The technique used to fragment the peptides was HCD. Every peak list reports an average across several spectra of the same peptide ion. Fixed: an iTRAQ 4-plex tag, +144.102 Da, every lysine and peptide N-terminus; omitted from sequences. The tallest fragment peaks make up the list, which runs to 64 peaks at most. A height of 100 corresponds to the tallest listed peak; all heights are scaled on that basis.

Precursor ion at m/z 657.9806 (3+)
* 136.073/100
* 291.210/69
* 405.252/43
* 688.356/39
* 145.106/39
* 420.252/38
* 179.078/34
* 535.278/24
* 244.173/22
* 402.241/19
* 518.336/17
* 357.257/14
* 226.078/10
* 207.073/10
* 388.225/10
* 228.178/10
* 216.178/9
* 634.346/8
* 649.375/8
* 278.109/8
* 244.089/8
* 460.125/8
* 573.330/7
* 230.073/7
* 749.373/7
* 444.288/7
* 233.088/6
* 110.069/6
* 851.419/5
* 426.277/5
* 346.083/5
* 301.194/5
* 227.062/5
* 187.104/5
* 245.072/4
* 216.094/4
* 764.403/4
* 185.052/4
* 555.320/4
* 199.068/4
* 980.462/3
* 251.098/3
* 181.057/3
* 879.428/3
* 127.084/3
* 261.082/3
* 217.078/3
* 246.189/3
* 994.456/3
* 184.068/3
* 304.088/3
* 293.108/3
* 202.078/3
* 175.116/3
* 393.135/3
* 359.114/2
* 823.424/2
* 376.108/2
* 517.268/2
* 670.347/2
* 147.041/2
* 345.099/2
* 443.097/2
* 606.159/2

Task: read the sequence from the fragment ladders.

Converting the precursor at m/z 657.9806 (3+) to neutral mass gives 1970.920 Da.

y series read C-terminus first; origin at water plus a proton (19.018):
y1 291.210: +272.192 = K(+144.10)
y2 420.252: +129.042 = E
y3 535.278: +115.026 = D
y4 634.346: +99.068 = V
y5 749.373: +115.027 = D
What is left from the last y ion to MH+: 1222.55 = an open gap

The b ladder begins at 1.007 (a proton) and is read from the N-terminus:
b1 244.173: +243.166 = V with the terminal +144.10
b2 357.257: +113.084 = L/I
b3 444.288: +87.031 = S
b4 573.330: +129.042 = E
b5 688.356: +115.026 = D
b6 851.419: +163.063 = Y
b7 980.462: +129.043 = E

Given the precursor mass, the b ion at 980.462 and the y ion at 749.373 break bonds that are 243.10 apart: a gap, perhaps D + Q, or E + N, or G + W

These steps get as far as VLSEDYE[243.10]DVDEK, leaving the gaps open. L = Leu or Ile.

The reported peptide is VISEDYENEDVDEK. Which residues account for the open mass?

- NE: calculated 243.086, observed 243.10
Its calculated mass is 1970.920 Da, and the precursor gives 1970.920.

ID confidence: very high, 99%
Matched peaks: 136.073 is imm. Y, 145.106 is tag ion, 199.068 is internal SE-H2O, 216.094 is internal EN-CO, 216.178 is a1, 217.078 is internal SE, 226.078 is internal EN-H2O, 227.062 is internal ED-H2O, 244.089 is internal EN, 244.173 is b1, 245.072 is internal ED, 291.210 is y1, 293.108 is internal YE, 357.257 is b2, 359.114 is internal NED, 402.241 is y2-H2O, 420.252 is y2, 426.277 is b3-H2O, 444.288 is b3, 517.268 is y3-H2O, 535.278 is y3, 555.320 is b4-H2O, 573.330 is b4, 634.346 is y4, 670.347 is b5-H2O, 688.356 is b5, 749.373 is y5, 823.424 is a6, 851.419 is b6, 980.462 is b7